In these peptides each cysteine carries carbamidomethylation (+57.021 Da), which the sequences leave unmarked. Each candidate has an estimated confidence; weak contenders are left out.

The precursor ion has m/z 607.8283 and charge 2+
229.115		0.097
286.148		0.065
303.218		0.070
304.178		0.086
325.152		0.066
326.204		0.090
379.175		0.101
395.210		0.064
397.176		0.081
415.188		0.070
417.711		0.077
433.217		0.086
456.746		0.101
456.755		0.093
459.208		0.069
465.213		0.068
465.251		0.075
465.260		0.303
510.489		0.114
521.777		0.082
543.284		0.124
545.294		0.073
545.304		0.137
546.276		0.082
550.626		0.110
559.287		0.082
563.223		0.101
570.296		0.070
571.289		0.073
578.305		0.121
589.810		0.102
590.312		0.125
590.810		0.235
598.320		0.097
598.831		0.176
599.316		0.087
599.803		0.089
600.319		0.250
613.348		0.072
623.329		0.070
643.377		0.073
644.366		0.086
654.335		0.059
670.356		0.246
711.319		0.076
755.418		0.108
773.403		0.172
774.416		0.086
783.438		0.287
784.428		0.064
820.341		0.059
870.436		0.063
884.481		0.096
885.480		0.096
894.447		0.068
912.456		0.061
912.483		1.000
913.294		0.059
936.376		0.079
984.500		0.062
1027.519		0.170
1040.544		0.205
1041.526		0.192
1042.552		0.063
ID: GLDREVLEQR (prob. 99%)
Modified residues: none | Precursor error: +0.5 ppm | Share of listed intensity explained: 43% | Bond coverage: 7 of 9 | Protein: NAD(P)H-quinone oxidoreductase subunit I, chloroplastic (NEF87_001209, A0ABY6HR14) | Observed mass: 1213.642 Da
Assignments: 912.48 b8; 465.26 y7^2; 783.44 b7; 670.36 b6; 1040.54 b9; 598.83 prec-H2O^2; 773.40 y6; 1027.52 y8-NH3; 545.30 y4; 755.42 y6-H2O; 456.75 b8^2; 599.32 prec-NH3^2; 644.37 y5; 571.29 b5; 415.19 y3-NH3; 286.15 b5^2

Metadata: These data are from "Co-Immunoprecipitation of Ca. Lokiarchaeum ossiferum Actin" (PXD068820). Taxon: Candidatus Lokiarchaeum ossiferum. Experimental condition: material: formaldehyde-crosslinked cell lysate; treatment: anti-Lokiactin antibody pull-down; extract: immunoprecipitation, on-bead digest. Protease used: trypsin. Spectrometer: timsTOF HT.